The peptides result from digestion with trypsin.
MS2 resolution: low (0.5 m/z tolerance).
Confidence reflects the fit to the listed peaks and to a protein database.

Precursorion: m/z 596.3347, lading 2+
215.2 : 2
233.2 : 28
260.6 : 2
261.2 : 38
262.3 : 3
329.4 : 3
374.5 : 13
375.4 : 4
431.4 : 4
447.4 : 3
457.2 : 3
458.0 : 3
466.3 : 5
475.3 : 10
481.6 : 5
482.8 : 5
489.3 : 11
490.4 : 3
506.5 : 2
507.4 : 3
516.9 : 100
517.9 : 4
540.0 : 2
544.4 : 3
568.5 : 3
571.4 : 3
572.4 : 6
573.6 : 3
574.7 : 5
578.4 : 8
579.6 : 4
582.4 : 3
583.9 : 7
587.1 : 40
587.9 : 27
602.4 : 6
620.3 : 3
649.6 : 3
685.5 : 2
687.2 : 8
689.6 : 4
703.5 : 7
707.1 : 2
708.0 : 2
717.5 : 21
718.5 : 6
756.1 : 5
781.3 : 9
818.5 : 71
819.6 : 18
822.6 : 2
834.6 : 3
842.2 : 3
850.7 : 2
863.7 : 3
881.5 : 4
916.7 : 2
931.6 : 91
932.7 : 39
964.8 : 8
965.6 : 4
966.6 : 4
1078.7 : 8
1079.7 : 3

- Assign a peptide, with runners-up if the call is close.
  IFITDIDNLK 0.99

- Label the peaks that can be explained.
  233.2: a2, 261.2: b2, 374.5: y3 or b3, 447.4: a4, 466.3: y8++, 475.3: b4, 489.3: y4, 490.4: y4 isotope, 572.4: b5-H2O, 587.1: p-H2O++, 602.4: y5, 685.5: b6-H2O, 703.5: b6, 717.5: y6, 718.5: y6 isotope, 818.5: y7, 819.6: y7 isotope, 931.6: y8, 1078.7: y9, 1079.7: y9 isotope

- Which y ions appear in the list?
  y4, y5, y6, y7, y8 and y9.